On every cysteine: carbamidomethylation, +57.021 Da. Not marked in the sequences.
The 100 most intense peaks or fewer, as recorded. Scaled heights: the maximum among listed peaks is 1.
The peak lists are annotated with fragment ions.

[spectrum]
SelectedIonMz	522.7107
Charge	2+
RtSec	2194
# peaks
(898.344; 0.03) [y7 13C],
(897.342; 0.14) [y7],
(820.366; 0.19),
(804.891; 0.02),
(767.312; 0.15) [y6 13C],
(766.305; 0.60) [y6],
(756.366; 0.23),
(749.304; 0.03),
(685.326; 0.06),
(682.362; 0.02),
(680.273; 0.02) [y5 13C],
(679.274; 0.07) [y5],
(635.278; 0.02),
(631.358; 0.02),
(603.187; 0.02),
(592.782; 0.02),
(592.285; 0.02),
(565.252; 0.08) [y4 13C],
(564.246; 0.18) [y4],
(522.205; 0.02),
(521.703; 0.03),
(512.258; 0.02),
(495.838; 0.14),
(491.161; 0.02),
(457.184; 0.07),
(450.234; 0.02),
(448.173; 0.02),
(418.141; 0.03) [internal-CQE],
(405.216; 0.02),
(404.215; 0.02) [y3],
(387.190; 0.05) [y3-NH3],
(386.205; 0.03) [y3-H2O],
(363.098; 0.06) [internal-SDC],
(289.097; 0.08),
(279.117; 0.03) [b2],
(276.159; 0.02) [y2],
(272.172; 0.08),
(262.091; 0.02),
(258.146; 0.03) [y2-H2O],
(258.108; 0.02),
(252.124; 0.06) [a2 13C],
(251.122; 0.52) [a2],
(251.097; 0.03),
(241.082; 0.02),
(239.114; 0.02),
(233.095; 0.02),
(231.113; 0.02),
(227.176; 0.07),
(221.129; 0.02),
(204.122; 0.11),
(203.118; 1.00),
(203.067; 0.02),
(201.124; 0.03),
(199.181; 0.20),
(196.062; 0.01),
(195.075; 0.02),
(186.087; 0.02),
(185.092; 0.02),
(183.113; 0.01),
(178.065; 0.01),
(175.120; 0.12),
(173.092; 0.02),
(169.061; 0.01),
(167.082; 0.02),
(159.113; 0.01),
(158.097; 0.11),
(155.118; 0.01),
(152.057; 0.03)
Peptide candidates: {"FMSDCQEK": "99%"}
Elemental formula: C42H65N11O16S2 | Theoretical neutral mass: 1043.4052 Da | Mass error: +1.6 ppm | Matched intensity: 40% | Backbone bonds with an ion: 6 of 7 | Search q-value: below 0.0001 | Observed mass: 1043.407 Da

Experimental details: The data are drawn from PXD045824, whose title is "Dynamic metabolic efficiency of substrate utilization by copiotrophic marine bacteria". The study covers Alteromonas macleodii and Ruegeria pomeroyi DSS-3. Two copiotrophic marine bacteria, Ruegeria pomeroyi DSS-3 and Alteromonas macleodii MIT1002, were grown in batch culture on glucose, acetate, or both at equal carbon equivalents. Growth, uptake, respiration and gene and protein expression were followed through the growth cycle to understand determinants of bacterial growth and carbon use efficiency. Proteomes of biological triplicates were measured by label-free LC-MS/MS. Sample details: strain: DSS-3; material: cells; medium: acetate. The digestion used trypsin. MS used: Orbitrap Fusion.